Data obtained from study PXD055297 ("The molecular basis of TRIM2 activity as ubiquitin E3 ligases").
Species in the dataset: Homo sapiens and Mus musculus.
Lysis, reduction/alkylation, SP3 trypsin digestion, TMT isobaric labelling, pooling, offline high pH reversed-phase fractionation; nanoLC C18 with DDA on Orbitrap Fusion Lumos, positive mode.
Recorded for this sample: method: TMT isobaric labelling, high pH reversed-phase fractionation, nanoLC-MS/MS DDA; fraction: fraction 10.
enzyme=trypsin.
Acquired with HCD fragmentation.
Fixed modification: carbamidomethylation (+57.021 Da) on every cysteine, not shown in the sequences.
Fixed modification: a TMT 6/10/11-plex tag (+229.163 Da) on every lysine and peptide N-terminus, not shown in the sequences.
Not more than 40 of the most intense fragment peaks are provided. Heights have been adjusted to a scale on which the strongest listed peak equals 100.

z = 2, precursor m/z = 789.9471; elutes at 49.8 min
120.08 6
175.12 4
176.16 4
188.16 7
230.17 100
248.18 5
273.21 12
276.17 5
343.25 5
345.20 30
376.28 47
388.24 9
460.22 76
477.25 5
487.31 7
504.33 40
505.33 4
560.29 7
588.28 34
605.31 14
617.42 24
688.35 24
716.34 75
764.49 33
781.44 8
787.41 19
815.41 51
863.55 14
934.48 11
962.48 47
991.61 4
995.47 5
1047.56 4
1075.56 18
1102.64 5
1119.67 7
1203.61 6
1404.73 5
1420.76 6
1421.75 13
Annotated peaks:
376.28 y1 +K
504.33 y2 +Q
617.42 y3 +I
764.49 y4 +F
863.55 y5 +V
991.61 y6 +Q
1119.67 y7 +Q
345.20 b1 +D
460.22 b2 +D
588.28 b3 +Q
716.34 b4 +Q
815.41 b5 +V
962.48 b6 +F
1075.56 b7 +I
487.31 y2-NH3
1102.64 y7-NH3
560.29 a3
688.35 a4
787.41 a5
934.48 a6
781.44 p-NH3²⁺
120.08 immonium F
230.17 cleaved tag
Peptide: DDQQVFIQK (confident)
Modifications: only the fixed ones; Molecular formula: C65[13C]8H117N15[15N]2O21; Precursor mass error: -1.4 ppm; Matched intensity: 86%; Cleavages seen: 8 of 8; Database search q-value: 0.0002; Measured neutral mass: 1577.880 Da